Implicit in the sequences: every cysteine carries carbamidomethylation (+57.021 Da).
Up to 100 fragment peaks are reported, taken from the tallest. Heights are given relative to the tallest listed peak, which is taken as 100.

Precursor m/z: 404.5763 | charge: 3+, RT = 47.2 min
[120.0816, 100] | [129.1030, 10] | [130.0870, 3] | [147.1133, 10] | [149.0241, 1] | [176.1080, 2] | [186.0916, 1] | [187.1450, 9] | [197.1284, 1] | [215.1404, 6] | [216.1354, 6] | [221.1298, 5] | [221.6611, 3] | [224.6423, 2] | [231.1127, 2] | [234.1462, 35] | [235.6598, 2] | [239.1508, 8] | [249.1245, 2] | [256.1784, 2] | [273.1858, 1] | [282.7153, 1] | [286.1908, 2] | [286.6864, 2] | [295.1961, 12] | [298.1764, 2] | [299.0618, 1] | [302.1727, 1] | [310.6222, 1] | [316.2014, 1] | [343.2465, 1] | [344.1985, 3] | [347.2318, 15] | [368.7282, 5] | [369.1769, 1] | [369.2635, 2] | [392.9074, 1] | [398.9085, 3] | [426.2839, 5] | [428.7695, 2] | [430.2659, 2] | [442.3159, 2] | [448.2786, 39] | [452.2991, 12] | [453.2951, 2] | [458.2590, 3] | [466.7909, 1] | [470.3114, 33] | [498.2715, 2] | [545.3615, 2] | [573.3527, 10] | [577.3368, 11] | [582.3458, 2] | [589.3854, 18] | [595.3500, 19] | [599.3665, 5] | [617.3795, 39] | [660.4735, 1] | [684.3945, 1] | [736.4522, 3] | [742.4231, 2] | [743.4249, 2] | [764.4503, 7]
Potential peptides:
- VRLTFFTLSK (99%)
Modifications: none
Formula: C58H94N14O14
Calculated mass: 1210.7074 Da
Precursor mass error: -0.3 ppm
Explained intensity: 85%
Bond coverage: 8 of 9
Protein: Interferon-inducible protein AIM2 (AIM2, O14862)
Location: 310-319
Measured neutral mass: 1210.707 Da
Order taken from the database: V1-R2
Ions assigned: 147.1133: y1, 234.1462: y2, 347.2318: y3, 448.2786: y4, 224.6423: y4^2, 595.3500: y5, 298.1764: y5^2, 742.4231: y6, 256.1784: b2, 369.2635: b3, 470.3114: b4, 235.6598: b4^2, 617.3795: b5, 764.4503: b6, 129.1030: y1-18, 130.0870: y1-17, 216.1354: y2-18, 430.2659: y4-18, 577.3368: y5-18, 239.1508: b2-17, 452.2991: b4-18, 599.3665: b5-18, 442.3159: a4, 589.3854: a5, 736.4522: a6, 398.9085: p-17^3, 187.1450: int. LT-28, 197.1284: int. LT-18, 215.1404: int. LT, 221.1298: int. TF-28, 231.1127: int. TF-18, 249.1245: int. TF, 302.1727: int. TLS, 120.0816: imm. F

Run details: organism=Homo sapiens. Proteins were cut into peptides with trypsin. Frag. method: HCD.